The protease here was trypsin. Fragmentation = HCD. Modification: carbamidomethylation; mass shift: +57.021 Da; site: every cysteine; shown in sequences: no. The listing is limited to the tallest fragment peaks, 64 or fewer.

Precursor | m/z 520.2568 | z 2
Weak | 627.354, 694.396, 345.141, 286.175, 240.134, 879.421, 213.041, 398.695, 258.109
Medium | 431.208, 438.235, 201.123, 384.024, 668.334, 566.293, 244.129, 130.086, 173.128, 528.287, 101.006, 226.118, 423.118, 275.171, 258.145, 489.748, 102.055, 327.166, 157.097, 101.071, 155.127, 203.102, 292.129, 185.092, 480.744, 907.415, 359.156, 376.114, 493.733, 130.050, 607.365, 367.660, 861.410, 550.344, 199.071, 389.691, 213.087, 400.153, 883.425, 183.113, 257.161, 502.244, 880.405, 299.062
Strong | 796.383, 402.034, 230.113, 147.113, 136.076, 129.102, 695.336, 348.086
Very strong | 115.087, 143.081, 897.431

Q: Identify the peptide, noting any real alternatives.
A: [+43.0058]-VTTEQYQK
Probability correct: 99%
Competing matches: nothing close

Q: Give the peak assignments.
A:
101.071	imm. Q
102.055	imm. E
115.087	a(1)
129.102	y(1)-H2O
130.086	y(1)-NH3
136.076	imm. Y
143.081	b(1)
147.113	y(1)
185.092	int. TT-H2O
203.102	int. TT
226.118	b(2)-H2O
230.113	int. EQ-CO
244.129	b(2)
257.161	y(2)-H2O
258.109	int. EQ
258.145	y(2)-NH3
275.171	y(2)
292.129	int. QY
327.166	b(3)-H2O
359.156	int. TEQ
389.691	y(6)-H2O^2
398.695	y(6)^2
438.235	y(3)
566.293	y(4)
695.336	y(5)
796.383	y(6)
879.421	y(7)-H2O
880.405	y(7)-NH3
897.431	y(7)

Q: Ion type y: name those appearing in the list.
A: y1, y2, y3, y4, y5, y6 and y7.